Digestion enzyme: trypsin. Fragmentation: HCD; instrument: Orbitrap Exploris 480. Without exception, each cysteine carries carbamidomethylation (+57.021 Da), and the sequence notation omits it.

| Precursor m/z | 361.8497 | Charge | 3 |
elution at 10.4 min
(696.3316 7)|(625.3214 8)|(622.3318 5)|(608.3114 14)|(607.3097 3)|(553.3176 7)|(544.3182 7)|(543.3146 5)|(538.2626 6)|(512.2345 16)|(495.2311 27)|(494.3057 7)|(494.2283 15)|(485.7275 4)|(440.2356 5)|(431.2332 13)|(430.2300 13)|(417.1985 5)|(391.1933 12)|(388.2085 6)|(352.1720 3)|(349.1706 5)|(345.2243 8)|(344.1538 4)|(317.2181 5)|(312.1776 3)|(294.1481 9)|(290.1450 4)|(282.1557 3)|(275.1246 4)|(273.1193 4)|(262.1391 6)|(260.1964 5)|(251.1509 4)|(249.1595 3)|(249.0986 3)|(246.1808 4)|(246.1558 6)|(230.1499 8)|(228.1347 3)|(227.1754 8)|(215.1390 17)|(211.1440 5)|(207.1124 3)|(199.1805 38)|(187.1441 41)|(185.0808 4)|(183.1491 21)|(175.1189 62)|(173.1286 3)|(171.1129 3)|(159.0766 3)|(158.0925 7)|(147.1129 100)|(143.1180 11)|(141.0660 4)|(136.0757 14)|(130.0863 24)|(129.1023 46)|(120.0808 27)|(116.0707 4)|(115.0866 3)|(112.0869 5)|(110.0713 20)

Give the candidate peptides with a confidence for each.
1. LHHASFTDR: near certain, 99%

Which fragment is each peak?
y1 +R 175.1189
y2 +D 290.1450
y3 +T 391.1933
y4 +F 538.2626
y6 +AS 696.3316
y7²⁺ +H 417.1985
y8²⁺ +H 485.7275
b2 +LH 251.1509
b3 +H 388.2085
y1-NH3 158.0925
y2-NH3 273.1193
imm. H 110.0713
imm. R-NH3 112.0869
imm. F 120.0808